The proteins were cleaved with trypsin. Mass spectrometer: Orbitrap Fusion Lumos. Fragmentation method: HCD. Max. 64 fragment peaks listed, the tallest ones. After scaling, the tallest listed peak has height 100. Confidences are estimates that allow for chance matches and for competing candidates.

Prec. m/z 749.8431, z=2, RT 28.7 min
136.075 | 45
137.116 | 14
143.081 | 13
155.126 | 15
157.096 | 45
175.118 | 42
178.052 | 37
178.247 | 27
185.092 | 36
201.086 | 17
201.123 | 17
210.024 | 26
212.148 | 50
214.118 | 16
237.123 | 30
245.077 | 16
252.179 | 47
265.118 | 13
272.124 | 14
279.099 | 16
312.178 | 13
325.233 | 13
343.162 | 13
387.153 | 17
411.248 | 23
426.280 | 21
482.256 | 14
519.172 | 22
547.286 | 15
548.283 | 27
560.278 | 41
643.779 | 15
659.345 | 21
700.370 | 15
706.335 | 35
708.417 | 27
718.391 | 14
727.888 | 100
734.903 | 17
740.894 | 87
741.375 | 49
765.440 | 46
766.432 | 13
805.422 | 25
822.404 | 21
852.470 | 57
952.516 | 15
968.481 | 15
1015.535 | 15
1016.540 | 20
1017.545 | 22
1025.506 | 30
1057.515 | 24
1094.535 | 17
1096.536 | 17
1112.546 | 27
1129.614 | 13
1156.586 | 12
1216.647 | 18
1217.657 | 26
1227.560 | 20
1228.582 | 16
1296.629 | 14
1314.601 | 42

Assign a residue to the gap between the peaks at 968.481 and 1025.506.
The observed gap, 57.025, agrees with the residue mass of glycine (G), 57.021.

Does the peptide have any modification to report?
Yes. Modification list: a heavy SILAC label on K14.

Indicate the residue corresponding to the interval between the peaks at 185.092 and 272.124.
It works out to 87.032, which fits serine (S) (residue mass 87.032).

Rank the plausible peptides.
SPSDSGYSYETIGK[Label:13C(6)15N(2)] [99%]

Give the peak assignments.
212.148	y(2)
157.096	a(2)
136.075	immonium Y
1314.601	y(12)
185.092	b(2)
706.335	y(13)++
1025.506	y(9)
1112.546	y(10)
805.422	y(7)
426.280	y(4)
1227.560	y(11)
387.153	b(4)
1094.535	y(10)-H2O
968.481	y(8)
155.126	y(1)
700.370	y(6)-H2O
137.116	y(1)-H2O
272.124	b(3)
718.391	y(6)
325.233	y(3)

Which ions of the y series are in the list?
y1, y2, y3, y4, y6, y7, y8, y9, y10, y11, y12 and y13.

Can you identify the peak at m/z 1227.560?
m/z: 1227.560 | Ion: y(11) | Description: the last 11 residues (DSGYSYETIGK), charge 1+

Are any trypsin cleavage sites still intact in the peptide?
It has none.